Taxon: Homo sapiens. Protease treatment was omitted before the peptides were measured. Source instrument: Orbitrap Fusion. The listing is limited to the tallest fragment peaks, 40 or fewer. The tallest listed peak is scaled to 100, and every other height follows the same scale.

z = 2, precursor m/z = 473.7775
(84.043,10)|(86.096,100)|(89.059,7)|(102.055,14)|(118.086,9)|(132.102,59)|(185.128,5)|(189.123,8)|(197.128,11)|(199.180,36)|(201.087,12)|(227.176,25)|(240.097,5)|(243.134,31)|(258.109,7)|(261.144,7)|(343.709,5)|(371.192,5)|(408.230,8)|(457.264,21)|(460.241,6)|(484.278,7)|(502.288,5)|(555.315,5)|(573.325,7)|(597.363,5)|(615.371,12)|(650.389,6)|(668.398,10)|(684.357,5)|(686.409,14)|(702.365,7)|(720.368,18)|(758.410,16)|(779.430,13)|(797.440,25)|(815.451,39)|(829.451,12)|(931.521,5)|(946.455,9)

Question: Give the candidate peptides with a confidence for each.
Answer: LLSSTLAEL, probability 99%

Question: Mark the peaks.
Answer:
84.043  imm E-H2O
86.096  imm L/I
102.055  imm E
132.102  y1
185.128  int(LA)
199.180  a2
201.087  int(AE)
227.176  b2
243.134  y2-H2O
261.144  y2
484.278  b5-H2O
502.288  b5
597.363  b6-H2O
615.371  b6
668.398  b7-H2O
686.409  b7
702.365  y7-H2O
797.440  b8-H2O
815.451  b8

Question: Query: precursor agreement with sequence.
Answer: We calculate m/z 473.7764, so the error is +2.3 ppm.

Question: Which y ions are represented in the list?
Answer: y1 and y2.

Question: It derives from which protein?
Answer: Thyroid receptor-interacting protein 6 (TRIP6, Q15654), residues 99 to 107.

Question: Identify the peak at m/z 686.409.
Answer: The peak at m/z 686.409 is b7: the first 7 residues (LLSSTLA), charge 1+.